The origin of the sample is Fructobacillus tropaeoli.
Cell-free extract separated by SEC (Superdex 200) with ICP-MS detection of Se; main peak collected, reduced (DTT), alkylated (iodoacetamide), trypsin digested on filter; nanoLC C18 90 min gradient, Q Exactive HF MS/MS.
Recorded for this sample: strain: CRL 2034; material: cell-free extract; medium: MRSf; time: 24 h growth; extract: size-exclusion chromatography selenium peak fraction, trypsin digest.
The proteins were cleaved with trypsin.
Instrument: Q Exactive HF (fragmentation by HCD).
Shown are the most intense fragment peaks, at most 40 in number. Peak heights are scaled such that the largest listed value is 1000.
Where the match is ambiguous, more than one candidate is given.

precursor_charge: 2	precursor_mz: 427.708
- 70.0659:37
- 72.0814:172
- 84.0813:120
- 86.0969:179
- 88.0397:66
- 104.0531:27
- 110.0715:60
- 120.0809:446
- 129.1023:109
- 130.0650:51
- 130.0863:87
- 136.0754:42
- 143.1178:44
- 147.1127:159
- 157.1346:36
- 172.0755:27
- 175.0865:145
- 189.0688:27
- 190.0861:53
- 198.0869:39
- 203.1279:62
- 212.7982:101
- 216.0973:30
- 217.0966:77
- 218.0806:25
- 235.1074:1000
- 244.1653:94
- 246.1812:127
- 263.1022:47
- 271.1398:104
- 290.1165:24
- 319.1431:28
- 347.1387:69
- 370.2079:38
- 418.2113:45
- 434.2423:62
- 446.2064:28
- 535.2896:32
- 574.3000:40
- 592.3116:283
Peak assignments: 147.1127 (y1), 246.1812 (y2), 434.2423 (y4), 535.2896 (y5), 592.3116 (y6), 263.1022 (b2), 129.1023 (y1-H2O), 130.0863 (y1-NH3), 574.3000 (y6-H2O), 88.0397 (a1), 235.1074 (a2), 189.0688 (internal GM), 198.0869 (internal GTG-H2O), 216.0973 (internal GTG), 290.1165 (internal TGM), 347.1387 (internal GTGM), 72.0814 (imm V), 84.0813 (imm K-NH3), 104.0531 (imm M), 120.0809 (imm F)
Match: DFGTGMVK
P(correct): 99%
PTMs: none
Formula: C37H59N9O12S
Monoisotopic mass: 853.4004 Da
Bond coverage: 5 of 7
Organism: Fructobacillus tropaeoli
Order not shown by the fragments: D1-F2, G5-M6